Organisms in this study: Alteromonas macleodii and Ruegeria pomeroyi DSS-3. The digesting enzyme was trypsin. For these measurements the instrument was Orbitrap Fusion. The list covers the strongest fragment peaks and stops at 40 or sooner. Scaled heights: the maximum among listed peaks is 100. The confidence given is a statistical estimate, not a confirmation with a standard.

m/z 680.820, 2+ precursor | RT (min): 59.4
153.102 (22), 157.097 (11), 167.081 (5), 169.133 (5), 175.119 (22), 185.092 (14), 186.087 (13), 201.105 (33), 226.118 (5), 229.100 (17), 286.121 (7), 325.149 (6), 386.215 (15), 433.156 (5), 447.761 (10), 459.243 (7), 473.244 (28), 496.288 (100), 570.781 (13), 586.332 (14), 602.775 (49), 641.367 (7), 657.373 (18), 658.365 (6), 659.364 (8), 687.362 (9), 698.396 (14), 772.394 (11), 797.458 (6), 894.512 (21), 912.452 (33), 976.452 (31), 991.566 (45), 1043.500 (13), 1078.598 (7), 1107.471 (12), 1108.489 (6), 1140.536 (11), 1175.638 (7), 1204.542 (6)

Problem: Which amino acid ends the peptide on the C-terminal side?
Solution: That is arginine (R).

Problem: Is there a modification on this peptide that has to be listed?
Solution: Yes; oxidation on M6.

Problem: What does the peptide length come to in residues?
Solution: 13 residues in total.

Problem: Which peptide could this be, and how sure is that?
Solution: GVPMGM[+15.9949]DAISPNR
Probability: 98%
Alternative assignments: none

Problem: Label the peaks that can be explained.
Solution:
157.097,b2
175.119,y1
286.121,internal PMG
386.215,y3
433.156,internal PMGM[+15.9949]
473.244,y4
570.781,y11-CH4SO++
586.332,y5
602.775,y11++
657.373,y6
772.394,y7
912.452,y9-CH4SO
976.452,y9
1043.500,y10-CH4SO
1204.542,y11
Likely co-fragmented peptide: ANPSPPVGPALGQR/2 at m/z 680.87, with b2 186.087, y7 698.396, y8 797.458, y9 894.512, y10 991.566, y11 1078.598